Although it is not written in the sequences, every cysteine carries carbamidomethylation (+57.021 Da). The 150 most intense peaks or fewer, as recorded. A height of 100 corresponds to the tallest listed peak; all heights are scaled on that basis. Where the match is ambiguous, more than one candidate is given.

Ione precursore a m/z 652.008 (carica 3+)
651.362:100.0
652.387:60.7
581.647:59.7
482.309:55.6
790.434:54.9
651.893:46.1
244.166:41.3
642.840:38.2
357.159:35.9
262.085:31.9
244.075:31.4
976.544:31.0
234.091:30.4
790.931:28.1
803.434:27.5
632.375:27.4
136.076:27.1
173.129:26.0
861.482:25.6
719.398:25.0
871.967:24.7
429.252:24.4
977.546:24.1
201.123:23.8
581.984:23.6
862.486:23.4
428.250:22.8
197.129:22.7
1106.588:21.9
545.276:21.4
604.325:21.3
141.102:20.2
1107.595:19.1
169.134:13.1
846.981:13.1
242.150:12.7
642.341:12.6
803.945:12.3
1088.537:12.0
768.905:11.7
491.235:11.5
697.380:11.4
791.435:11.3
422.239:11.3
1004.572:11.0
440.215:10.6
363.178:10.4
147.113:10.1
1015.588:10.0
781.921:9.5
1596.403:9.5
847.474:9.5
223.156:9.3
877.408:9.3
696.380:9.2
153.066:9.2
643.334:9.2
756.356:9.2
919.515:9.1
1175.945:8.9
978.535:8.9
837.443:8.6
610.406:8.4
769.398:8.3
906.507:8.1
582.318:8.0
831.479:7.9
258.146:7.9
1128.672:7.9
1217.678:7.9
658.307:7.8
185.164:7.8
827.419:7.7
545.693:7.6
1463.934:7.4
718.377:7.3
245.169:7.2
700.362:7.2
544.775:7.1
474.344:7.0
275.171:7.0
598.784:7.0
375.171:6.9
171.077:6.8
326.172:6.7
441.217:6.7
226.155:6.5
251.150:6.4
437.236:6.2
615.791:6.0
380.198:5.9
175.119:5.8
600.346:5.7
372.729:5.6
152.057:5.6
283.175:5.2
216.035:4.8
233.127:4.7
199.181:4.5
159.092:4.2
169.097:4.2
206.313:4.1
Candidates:
#1 CTLPAGHQIGTVSPLFQK (confidence 90%)
Modifications: only the fixed ones | Elemental formula: C87H140N24O25S | Intensity explained: 27% | Stretches of unproven order: C1-T2, P4-H7, Q8-I9, T11-V12, P14-L15
Fragment matches:
147.113,y1+
234.091,a2+
244.075,b2-H2O+
258.146,y2-NH3+
262.085,b2+
275.171,y2+
357.159,b3-H2O+
363.178,int(PAGH)
375.171,b3+
422.239,y3+
491.235,int(PAGHQ)
600.346,y11-H2O++
632.375,y5+
697.380,y13-H2O++
719.398,y6+
781.921,y15-NH3++
790.434,y15++
790.931,y15++ isotope
791.435,y15++ 2nd isotope
846.981,y16++
919.515,y8+
976.544,y9+
977.546,y9+ isotope
1217.678,y11+

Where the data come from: The material is from Homo sapiens. These are HCD spectra.